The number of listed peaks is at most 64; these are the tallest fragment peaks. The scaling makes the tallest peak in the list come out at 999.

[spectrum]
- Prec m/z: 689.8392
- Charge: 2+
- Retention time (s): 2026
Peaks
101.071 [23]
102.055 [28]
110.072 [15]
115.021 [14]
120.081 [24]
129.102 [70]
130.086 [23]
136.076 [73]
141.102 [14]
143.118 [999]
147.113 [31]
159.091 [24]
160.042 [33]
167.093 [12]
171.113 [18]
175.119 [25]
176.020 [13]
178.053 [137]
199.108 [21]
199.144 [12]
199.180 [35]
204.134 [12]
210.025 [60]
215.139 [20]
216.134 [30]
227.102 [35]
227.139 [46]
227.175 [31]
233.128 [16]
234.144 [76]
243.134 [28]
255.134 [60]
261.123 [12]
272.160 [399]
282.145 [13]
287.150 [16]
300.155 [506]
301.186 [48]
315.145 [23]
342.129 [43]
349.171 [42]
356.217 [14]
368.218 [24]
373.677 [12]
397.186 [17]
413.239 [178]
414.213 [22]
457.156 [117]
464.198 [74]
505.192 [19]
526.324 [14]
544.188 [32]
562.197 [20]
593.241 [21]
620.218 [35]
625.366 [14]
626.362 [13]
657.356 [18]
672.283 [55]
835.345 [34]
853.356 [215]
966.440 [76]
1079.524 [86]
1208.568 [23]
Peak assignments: imm(E) at 102.055; y1-18 at 129.102; y1-17 at 130.086; imm(Y) at 136.076; a1 at 143.118; y1 at 147.113; b1 at 171.113; PE-28 internal at 199.108; II-28 internal at 199.180; EI-28 internal at 215.139; y2-18 at 216.134; PE internal at 227.102; II internal at 227.175; YP-28 internal at 233.128; y2 at 234.144; EI internal at 243.134; YP internal at 261.123; a2 at 272.160; b2-18 at 282.145; b2 at 300.155; PED internal at 342.129; y3 at 349.171; EII internal at 356.217; b3 at 413.239; PEDD internal at 457.156; y4 at 464.198; YPED internal at 505.192; b4 at 526.324; PEDDS internal at 544.188; y5 at 593.241; y6-18 at 672.283; y7-18 at 835.345; y7 at 853.356; y8 at 966.440; y9 at 1079.524; y10 at 1208.568
Possible identities:
* [+57.0215]-LEIIYPEDDSK (confidence 90%)
Molecular formula: C61H95N13O23
Mass error: -1.8 ppm
Backbone bonds with an ion: 9 of 10
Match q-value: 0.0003
Measured neutral mass: 1377.664 Da
Order taken from the database: Y5-P6

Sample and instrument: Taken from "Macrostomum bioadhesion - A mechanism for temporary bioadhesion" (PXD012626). Derived from Macrostomum lignano. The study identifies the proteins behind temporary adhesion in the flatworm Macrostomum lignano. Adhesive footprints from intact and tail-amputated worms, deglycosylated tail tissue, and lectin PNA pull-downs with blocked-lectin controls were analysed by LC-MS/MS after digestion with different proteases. Sample conditions: strain: DV1; material: adhesive footprints. Protease: trypsin. MS2 spectra: HCD, acquired on Q Exactive.